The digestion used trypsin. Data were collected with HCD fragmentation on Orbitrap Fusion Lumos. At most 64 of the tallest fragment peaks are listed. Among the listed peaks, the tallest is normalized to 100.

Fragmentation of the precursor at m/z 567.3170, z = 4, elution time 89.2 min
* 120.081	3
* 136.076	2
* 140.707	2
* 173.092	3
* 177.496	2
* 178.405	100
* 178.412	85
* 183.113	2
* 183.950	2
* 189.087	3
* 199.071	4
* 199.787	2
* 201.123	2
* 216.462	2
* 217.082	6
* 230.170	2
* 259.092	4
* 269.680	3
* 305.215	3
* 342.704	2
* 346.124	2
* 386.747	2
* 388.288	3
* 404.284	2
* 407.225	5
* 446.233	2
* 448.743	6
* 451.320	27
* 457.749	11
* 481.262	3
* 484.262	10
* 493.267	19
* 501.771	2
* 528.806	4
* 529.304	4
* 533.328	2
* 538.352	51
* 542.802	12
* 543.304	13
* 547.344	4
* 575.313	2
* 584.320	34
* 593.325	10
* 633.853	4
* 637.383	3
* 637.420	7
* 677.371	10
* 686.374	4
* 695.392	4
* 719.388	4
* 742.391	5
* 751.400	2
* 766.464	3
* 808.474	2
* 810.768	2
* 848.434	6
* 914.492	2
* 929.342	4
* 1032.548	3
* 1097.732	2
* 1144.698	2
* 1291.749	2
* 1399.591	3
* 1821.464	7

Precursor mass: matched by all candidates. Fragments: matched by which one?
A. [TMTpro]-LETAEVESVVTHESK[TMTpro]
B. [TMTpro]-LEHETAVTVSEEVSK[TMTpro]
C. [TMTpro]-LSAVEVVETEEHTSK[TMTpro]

Final answer: B, [TMTpro]-LEHETAVTVSEEVSK[TMTpro]. Count of matched b and y ions: 4 for A, 14 for B and 3 for C.

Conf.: 0.99
Peak annotations:
m/z 451.320: y1
m/z 538.352: y2
m/z 269.680: y2++
m/z 637.420: y3
m/z 766.464: y4
m/z 547.344: b2
m/z 342.704: b3++
m/z 407.225: b4++
m/z 914.492: b5
m/z 457.749: b5++
m/z 493.267: b6++
m/z 542.802: b7++
m/z 593.325: b8++
m/z 686.374: b10++
m/z 448.743: b5-H2O++
m/z 484.262: b6-H2O++
m/z 584.320: b8-H2O++
m/z 633.853: b9-H2O++
m/z 677.371: b10-H2O++
m/z 173.092: TA internal
m/z 183.113: VT-H2O internal
m/z 189.087: SE-CO internal
m/z 199.071: SE-H2O internal
m/z 201.123: VT internal
m/z 217.082: SE internal
m/z 259.092: EE internal
m/z 346.124: SEE internal
m/z 305.215: tag ion
m/z 543.304: b7++ isotope